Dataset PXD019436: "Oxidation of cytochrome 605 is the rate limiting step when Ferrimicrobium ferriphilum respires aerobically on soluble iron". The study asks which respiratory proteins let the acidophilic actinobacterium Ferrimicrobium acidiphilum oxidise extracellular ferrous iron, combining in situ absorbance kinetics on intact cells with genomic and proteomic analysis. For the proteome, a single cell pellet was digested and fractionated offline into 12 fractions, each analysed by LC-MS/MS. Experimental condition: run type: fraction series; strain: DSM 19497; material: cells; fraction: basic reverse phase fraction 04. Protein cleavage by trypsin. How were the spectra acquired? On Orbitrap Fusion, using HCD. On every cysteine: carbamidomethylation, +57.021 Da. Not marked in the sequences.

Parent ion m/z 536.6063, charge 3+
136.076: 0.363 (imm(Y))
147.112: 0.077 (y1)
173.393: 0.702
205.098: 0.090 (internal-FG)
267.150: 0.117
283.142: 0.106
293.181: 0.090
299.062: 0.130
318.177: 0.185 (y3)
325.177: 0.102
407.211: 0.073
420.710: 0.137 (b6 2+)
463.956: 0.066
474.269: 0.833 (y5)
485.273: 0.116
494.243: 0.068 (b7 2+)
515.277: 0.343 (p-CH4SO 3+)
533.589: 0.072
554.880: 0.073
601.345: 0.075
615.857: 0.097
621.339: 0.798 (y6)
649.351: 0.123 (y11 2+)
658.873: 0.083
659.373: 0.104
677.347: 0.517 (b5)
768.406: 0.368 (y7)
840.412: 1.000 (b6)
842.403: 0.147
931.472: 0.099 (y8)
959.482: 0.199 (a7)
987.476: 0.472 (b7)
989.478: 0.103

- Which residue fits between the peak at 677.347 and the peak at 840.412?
  The gap comes to 163.065. The residue that fits is tyrosine (Y), residue mass 163.063.

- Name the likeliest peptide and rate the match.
  1) M[Oxidation]YRPLYFFGVGNK: almost certain

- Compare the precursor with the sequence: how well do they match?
  The m/z should be 536.6061 in theory, so the error is +0.3 ppm.

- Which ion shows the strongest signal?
  m/z 840.412 is identified as b6, representing the first 6 residues (MYRPLY), charge 1+.

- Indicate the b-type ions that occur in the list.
  b5, b6 and b7.

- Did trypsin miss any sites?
  Zero missed sites.